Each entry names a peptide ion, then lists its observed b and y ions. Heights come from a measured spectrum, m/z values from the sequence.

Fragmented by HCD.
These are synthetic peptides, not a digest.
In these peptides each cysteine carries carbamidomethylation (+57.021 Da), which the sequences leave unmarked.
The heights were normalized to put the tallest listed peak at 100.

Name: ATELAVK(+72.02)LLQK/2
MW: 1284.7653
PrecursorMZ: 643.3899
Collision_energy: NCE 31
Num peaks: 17
147.1128 100 y1
173.0921 38 b2
275.1714 10 y2
302.1347 24 b3
388.2554 19 y3
393.2238 1 b7++
400.7657 8 y6++
415.2187 28 b4
486.2558 10 b5
501.3395 27 y4
585.3243 4 b6
701.4556 30 y5
785.4404 1 b7
800.5240 53 y6
871.5612 57 y7
984.6452 13 y8
1113.6877 5 y9

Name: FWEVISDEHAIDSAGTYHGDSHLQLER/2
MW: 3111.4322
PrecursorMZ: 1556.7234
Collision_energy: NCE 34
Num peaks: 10
175.1190 77 y1
304.1616 15 y2
334.1550 67 b2
463.1976 89 b3
545.3042 20 y4
562.2660 34 b4
658.3882 100 y5
675.3501 8 b5
1143.5105 14 b9
1657.7493 9 b15

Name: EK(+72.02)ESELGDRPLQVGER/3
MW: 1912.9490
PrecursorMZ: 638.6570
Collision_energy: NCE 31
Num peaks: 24
175.1190 29 y1
181.0951 2 y3++
330.1660 12 b2
361.1830 8 y3
399.7271 1 y7++
423.1980 2 b7++
459.2086 5 b3
460.2514 3 y4
477.7776 14 y8++
535.2911 4 y9++
558.7620 1 b9++
563.8018 41 y10++
588.3100 2 y5
620.3439 39 y11++
675.2832 1 b5
684.8651 16 y12++
728.3812 72 y13++
777.3939 1 b13++
788.3672 1 b6
792.9025 100 y14++
798.4468 7 y7
845.3887 1 b7
892.9605 5 y15++
954.5479 1 y8

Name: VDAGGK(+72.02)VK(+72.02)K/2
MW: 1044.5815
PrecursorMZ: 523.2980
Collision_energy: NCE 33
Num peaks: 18
147.1128 20 y1
215.1026 80 b2
286.1397 7 b3
323.7103 2 y4++
343.1612 3 b4
347.2289 55 y2
352.2211 5 y5++
380.7318 10 y6++
416.2504 14 y7++
446.2973 31 y3
473.7638 1 y8++
600.2988 8 b6
646.4134 12 y4
699.3672 1 b7
703.4349 28 y5
760.4564 75 y6
831.4935 100 y7
946.5204 89 y8

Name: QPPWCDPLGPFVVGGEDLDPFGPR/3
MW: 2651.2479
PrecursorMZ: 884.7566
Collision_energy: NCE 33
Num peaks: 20
175.1190 16 y1
226.1186 4 b2
272.1717 4 y2
323.1714 6 b3
401.2163 3 y7++
523.2511 6 y9++
573.3143 100 y5
669.2814 9 b5
688.3413 9 y6
784.3083 5 b6
801.4254 12 y7
916.4523 12 y8
994.4451 9 b8
1045.4949 7 y9
1051.4666 33 b9
1102.5164 18 y10
1159.5378 48 y11
1258.6062 23 y12
1295.5878 11 b11
1394.6561 5 b12

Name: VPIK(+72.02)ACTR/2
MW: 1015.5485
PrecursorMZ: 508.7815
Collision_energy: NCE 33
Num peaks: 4
175.1190 100 y1
197.1284 56 b2
276.1666 26 y2
510.3286 14 b4

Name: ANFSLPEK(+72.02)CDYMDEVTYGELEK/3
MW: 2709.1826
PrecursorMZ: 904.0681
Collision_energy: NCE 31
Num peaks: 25
147.1128 31 y1
186.0873 51 b2
276.1554 16 y2
333.1557 37 b3
389.2395 30 y3
420.1878 27 b4
518.2820 12 y4
533.2719 25 b5
534.2664 3 y9++
575.3035 50 y5
617.7740 2 b10++
738.3668 64 y6
759.3672 4 b7
839.4146 100 y7
938.4829 39 y8
959.4833 5 b8
1067.5255 31 y9
1096.9612 2 b18++
1119.5139 7 b9
1182.5525 51 y10
1218.0245 2 b20++
1263.0586 7 y20++
1313.5930 24 y11
1476.6562 11 y12
1643.6716 1 b13

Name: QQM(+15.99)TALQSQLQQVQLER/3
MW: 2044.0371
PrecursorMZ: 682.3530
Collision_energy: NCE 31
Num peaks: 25
175.1190 100 y1
257.1244 14 b2
304.1616 20 y2
322.6899 2 y5++
386.7192 1 y6++
404.1598 13 b3
417.2456 23 y3
450.7485 4 y7++
505.2075 12 b4
545.3042 77 y4
571.3198 1 y9++
576.2446 50 b5
614.8359 1 y10++
644.3726 39 y5
689.3287 39 b6
772.4312 66 y6
817.3873 28 b7
900.4897 68 y7
904.4193 9 b8
1013.5738 55 y8
1032.4779 14 b9
1141.6324 9 y9
1145.5619 1 b10
1228.6644 20 y10
1273.6205 2 b11

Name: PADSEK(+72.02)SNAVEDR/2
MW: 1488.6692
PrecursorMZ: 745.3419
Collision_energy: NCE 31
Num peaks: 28
169.0972 28 b2
175.1190 100 y1
284.1241 34 b3
290.1459 15 y2
371.1561 13 b4
419.1885 15 y3
451.1985 1 b8++
486.7171 1 b9++
495.7462 1 y8++
500.1987 11 b5
518.2569 10 y4
560.2675 1 y9++
589.2940 11 y5
603.7835 1 y10++
696.8155 1 y12++
700.3148 6 b6
787.3469 2 b7
790.3690 34 y7
901.3898 1 b8
972.4269 3 b9
990.4850 24 y8
1071.4952 2 b10
1119.5277 11 y9
1200.5378 1 b11
1206.5597 15 y10
1315.5648 1 b12
1321.5867 17 y11
1392.6238 10 y12

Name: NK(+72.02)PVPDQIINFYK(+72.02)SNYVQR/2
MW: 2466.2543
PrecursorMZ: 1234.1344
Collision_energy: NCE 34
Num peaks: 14
175.1190 23 y1
303.1775 15 y2
315.1663 100 b2
402.2459 5 y3
412.2191 30 b3
679.3522 8 y5
766.3842 28 y6
966.5003 26 y7
1129.5636 29 y8
1276.6321 21 y9
1390.6750 44 y10
1503.7590 38 y11
1744.9017 14 y13
1956.9814 32 y15

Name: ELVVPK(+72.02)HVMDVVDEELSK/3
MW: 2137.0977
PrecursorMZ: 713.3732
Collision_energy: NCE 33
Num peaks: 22
147.1128 12 y1
234.1448 28 y2
243.1339 71 b2
342.2024 23 b3
347.2289 15 y3
441.2708 2 b4
476.2715 10 y4
605.3141 16 y5
700.8400 25 y12++
720.3410 26 y6
800.8980 13 y13++
819.4094 24 y7
849.4244 100 y14++
898.9586 23 y15++
918.4778 14 y8
1033.5048 22 y9
1164.5453 44 y10
1220.6344 1 b10
1263.6136 29 y11
1400.6726 39 y12
1600.7887 3 y13
1697.8414 2 y14

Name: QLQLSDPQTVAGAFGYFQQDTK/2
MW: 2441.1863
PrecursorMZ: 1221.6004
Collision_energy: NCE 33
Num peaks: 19
147.1128 14 y1
242.1499 65 b2
248.1605 36 y2
363.1874 18 y3
370.2085 100 b3
483.2926 14 b4
491.2460 33 y4
619.3046 31 y5
685.3515 10 b6
766.3730 63 y6
929.4363 20 y7
986.4578 67 y8
1133.5262 54 y9
1204.5634 20 y10
1261.5848 70 y11
1332.6219 85 y12
1431.6903 25 y13
1532.7380 24 y14
1757.8494 43 y16

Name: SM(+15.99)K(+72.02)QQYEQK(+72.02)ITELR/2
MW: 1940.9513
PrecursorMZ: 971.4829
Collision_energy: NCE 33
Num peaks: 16
175.1190 88 y1
235.0747 19 b2
288.2030 55 y2
417.2456 18 y3
435.1908 42 b3
518.2933 76 y4
563.2494 14 b4
631.3774 41 y5
691.3079 8 b5
831.4935 32 y6
959.5520 48 y7
1088.5946 69 y8
1251.6580 100 y9
1379.7166 76 y10
1507.7751 41 y11
1707.8912 18 y12